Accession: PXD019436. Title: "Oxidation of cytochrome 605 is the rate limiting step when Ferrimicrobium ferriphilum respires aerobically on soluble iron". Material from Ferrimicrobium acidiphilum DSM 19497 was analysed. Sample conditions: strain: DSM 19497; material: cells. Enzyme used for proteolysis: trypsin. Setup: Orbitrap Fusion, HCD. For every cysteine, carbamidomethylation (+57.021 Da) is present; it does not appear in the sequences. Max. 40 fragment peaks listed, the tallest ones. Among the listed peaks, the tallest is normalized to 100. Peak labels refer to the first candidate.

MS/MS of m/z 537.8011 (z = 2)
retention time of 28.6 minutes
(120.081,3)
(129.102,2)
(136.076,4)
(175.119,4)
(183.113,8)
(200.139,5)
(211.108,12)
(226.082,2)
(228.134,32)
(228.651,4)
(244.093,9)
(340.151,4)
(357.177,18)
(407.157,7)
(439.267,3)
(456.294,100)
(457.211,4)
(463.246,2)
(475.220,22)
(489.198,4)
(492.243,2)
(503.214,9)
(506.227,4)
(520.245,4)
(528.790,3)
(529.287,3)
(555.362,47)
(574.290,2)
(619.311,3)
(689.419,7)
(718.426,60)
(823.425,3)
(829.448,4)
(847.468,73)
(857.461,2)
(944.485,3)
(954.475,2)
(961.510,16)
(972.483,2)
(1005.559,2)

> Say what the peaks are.
imm(Y) = 136.08 | y1 = 175.12 | a2 = 200.14 | b2-NH3 = 211.11 | NE-H2O internal = 226.08 | b2 = 228.13 | y4^2 = 228.65 | NE internal = 244.09 | b3-NH3 = 340.15 | b3 = 357.18 | NEY internal = 407.16 | y4-NH3 = 439.27 | y4 = 456.29 | a4 = 492.24 | b4-NH3 = 503.21 | NEYV internal = 506.23 | b4 = 520.25 | precursor-NH3^2 = 529.29 | y5 = 555.36 | b5 = 619.31 | y6 = 718.43 | y7 = 847.47 | y8-NH3 = 944.49 | y8 = 961.51

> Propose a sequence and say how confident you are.
LNEYVPALR
Confidence in the match: 99%

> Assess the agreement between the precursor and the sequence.
The m/z should be 537.8007 in theory, so the error is +0.7 ppm.

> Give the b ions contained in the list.
b2, b3, b4 and b5.

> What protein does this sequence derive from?
D-arabitol-phosphate dehydrogenase (FEAC_14390, A0A0D8FX06), residues 372 to 380.

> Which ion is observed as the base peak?
m/z 456.294 is labelled y4, which refers to the last 4 residues (PALR), charge 1+.